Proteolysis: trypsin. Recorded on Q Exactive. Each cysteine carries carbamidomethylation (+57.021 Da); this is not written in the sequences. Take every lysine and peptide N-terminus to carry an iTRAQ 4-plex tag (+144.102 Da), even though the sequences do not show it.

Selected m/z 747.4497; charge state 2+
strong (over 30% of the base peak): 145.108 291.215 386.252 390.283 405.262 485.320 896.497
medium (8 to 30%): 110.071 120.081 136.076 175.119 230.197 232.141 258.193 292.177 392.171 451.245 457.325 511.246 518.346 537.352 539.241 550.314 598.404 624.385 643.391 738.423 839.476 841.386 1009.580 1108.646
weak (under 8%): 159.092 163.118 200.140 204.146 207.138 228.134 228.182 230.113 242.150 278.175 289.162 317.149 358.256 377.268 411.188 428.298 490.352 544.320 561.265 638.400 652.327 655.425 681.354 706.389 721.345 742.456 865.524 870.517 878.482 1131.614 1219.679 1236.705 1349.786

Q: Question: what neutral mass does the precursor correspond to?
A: 1492.885 Da, from (m/z − 1.00728) × 2.

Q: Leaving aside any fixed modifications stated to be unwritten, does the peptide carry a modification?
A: No, there is none to report.

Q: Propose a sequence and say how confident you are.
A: LQVLGTNSFVK (99%)

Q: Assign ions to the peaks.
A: {"291.22": "y1", "386.25": "b2", "485.32": "b3", "145.11": "intact tag", "390.28": "y2", "896.50": "y7", "1009.58": "y8", "258.19": "b1", "120.08": "immonium F", "624.39": "y4", "457.33": "a3", "598.40": "b4", "537.35": "y3", "1108.65": "y9", "230.20": "a1", "738.42": "y5", "839.48": "y6", "228.13": "int(QV)", "1236.71": "y10", "358.26": "a2", "870.52": "b7", "200.14": "int(QV-CO)", "655.43": "b5", "638.40": "b5-NH3", "1219.68": "y10-NH3", "878.48": "y7-H2O"}

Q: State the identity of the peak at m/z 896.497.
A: The peak at m/z 896.497 is assigned to y7, which represents the last 7 residues (GTNSFVK), charge 1+.